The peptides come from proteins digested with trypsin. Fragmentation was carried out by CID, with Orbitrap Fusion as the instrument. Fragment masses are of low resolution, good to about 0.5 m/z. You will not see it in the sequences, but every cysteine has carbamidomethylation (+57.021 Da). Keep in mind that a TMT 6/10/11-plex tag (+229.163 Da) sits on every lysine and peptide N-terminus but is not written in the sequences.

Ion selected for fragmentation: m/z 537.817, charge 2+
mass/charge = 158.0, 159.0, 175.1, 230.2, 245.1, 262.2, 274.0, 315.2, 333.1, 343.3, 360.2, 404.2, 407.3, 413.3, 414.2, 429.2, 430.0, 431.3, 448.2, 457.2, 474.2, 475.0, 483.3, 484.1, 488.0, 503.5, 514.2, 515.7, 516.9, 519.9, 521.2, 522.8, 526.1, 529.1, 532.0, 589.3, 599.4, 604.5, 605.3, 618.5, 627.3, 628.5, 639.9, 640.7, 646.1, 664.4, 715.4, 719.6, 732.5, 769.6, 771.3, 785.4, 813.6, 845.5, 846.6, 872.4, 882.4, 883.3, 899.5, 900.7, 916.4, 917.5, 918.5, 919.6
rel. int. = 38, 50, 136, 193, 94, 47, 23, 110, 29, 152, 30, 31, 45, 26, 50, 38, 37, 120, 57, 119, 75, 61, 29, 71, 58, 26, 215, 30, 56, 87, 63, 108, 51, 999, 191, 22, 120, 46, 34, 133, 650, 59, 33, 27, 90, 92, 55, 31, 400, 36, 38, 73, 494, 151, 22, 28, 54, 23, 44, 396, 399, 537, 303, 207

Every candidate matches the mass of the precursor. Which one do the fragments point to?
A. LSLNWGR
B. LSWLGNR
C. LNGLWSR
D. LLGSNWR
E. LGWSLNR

LNGLWSR, candidate C.

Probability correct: 0.98
Identified fragments: 158.0: y1-NH3, 159.0: immonium W, 175.1: y1, 245.1: y2-NH3, 262.2: y2, 315.2: a1, 343.3: b1, 429.2: a2, 431.3: y3-NH3, 448.2: y3, 457.2: b2, 514.2: b3, 529.1: precursor-H2O 2+, 599.4: a4, 618.5: y5, 627.3: b4, 628.5: b4 isotope, 715.4: y6-NH3, 732.5: y6, 813.6: b5, 882.4: b6-H2O, 883.3: b6-H2O isotope, 900.7: b6